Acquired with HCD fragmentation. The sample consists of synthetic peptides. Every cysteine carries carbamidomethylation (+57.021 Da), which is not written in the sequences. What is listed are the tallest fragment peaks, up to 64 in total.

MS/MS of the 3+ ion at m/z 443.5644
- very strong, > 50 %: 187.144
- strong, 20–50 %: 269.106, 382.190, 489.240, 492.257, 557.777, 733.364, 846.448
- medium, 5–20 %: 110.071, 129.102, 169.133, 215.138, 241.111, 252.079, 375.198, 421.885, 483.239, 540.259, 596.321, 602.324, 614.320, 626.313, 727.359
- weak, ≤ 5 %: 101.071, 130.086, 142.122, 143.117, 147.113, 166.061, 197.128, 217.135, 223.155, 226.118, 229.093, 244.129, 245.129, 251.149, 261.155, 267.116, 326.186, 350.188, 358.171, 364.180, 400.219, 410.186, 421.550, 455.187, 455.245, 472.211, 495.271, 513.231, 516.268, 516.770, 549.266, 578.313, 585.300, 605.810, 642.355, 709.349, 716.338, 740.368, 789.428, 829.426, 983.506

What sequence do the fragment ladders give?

At charge 3+, a precursor m/z of 443.5644 gives a neutral mass of 1327.671 Da.

y series, C-terminal end first, starting from the mass of water plus a proton (19.018):
y1 147.113: +128.095 = K
y2 261.155: +114.042 = N
y3 375.198: +114.043 = N
y4 489.240: +114.042 = N
y5 602.324: +113.084 = L/I
y6 733.364: +131.040 = M
y7 846.448: +113.084 = L/I
y8 983.506: +137.058 = H
Remaining mass between the last y ion and MH+: 345.17 = an unassigned stretch

b ions: N-terminus first, starting mass one proton (1.007):
b2 215.138: +214.131 = a mass that would fit L/I + T
b4 483.239: +268.101 = a mass that would fit H + M
b5 596.321: +113.082 = L/I
b6 727.359: +131.038 = M

From b 215.138, y 983.506 and the neutral mass: 131.04 = M

These steps get as far as <gap 214.131>MHLMLNNNK, leaving the gaps open. L = Leu or Ile.

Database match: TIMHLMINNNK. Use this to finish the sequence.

214.131 = TI (calculated 214.132)
Calculated mass 1327.674 Da; observed 1327.671 Da.

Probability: 0.99
Fragment ions:
110.071,imm(H)
129.102,y1-18
130.086,y1-17
147.113,y1
187.144,a2
197.128,b2-18
215.138,b2
217.135,int(IM-28)
223.155,int(HL-28)
229.093,int(NN)
241.111,int(MH-28)
244.129,y2-17
245.129,int(IM)
251.149,int(HL)
261.155,y2
269.106,int(MH)
358.171,y3-17
364.180,b6^2
375.198,y3
382.190,int(IMH)
455.245,a4
472.211,y4-17
483.239,b4
489.240,y4
492.257,y8^2
495.271,int(IMHL)
513.231,int(MHLM)
549.266,y9-17^2
557.777,y9^2
578.313,b5-18
585.300,y5-17
596.321,b5
602.324,y5
605.810,y10-17^2
614.320,y10^2
709.349,b6-18
716.338,y6-17
727.359,b6
733.364,y6
829.426,y7-17
846.448,y7
983.506,y8